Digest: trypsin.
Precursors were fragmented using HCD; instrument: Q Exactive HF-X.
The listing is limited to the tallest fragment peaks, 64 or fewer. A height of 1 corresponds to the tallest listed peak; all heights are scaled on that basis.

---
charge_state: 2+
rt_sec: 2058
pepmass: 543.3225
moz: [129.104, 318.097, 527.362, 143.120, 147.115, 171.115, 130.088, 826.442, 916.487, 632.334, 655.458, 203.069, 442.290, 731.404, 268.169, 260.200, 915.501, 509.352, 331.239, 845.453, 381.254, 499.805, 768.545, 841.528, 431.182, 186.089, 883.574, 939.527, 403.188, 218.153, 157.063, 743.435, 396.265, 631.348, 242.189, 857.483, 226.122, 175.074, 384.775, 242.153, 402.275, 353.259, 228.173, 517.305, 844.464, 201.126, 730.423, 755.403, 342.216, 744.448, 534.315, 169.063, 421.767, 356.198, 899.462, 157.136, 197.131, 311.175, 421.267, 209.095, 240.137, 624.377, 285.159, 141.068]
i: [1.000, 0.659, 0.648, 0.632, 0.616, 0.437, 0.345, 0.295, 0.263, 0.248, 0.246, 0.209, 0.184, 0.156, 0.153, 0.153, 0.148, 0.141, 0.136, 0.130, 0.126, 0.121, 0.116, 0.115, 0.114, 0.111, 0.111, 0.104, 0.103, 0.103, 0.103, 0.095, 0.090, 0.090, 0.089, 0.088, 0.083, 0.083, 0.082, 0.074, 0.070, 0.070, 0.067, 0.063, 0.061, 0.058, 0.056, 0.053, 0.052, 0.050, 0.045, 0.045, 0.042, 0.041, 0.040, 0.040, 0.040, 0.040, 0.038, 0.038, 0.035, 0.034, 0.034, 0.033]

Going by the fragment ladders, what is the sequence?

For the precursor at m/z 543.3225 in charge state 2+, the neutral mass is 1084.630 Da.

y ions read from the C-terminal end; the starting point is water plus a proton (19.018):
y1 147.115: +128.097 = K
y2 260.200: +113.085 = L/I
y3 331.239: +71.039 = A
y5 527.362: +196.123 = maybe P + V; order not shown
y6 655.458: +128.096 = K
y7 768.545: +113.087 = L/I
y8 883.574: +115.029 = D
Intact peptide (MH+) less the final y ion: 202.06 = maybe A + M, or C + V, or D + S; order not shown

b series (read from the N-terminus; start 1.007, a proton):
b2 203.069: +202.062 = maybe A + M, or C + V, or D + S; order not shown
b3 318.097: +115.028 = D
b4 431.182: +113.085 = L/I
b(n) 755.403: +324.221 = a gap, left open
b(n) 826.442: +71.039 = A
b(n) 939.527: +113.085 = L/I
What is left from the last b ion to MH+ less water: 128.10 = K

Partial sequence: [202.062]DLK[196.123]ALK. Any L could be I.

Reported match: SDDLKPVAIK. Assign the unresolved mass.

202.062: SD, 202.059 by calculation
196.123: PV, 196.121 by calculation
Total: 1084.613 Da calculated, 1084.630 Da from the precursor.

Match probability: 99%
Matched peaks: 129.104 (y_1-18), 130.088 (y_1-17), 147.115 (y_1), 175.074 (a_2), 197.131 (PV internal), 203.069 (b_2), 242.189 (y_2-18), 260.200 (y_2), 268.169 (PVA internal), 318.097 (b_3), 331.239 (y_3), 381.254 (PVAI internal), 384.775 (y_7(2+)), 396.265 (KPVA internal), 403.188 (a_4), 431.182 (b_4), 442.290 (y_8(2+)), 499.805 (y_9(2+)), 527.362 (y_5), 534.315 (prec-18(2+)), 655.458 (y_6), 755.403 (b_7), 768.545 (y_7), 826.442 (b_8), 883.574 (y_8), 939.527 (b_9)
Probable co-eluting peptide: AVANVNDAIAK [z=2] - 171.115 (b_2), 218.153 (y_2), 242.153 (b_3), 356.198 (b_4), 402.275 (y_4), 517.305 (y_5), 631.348 (y_6), 730.423 (y_7), 844.464 (y_8), 915.501 (y_9)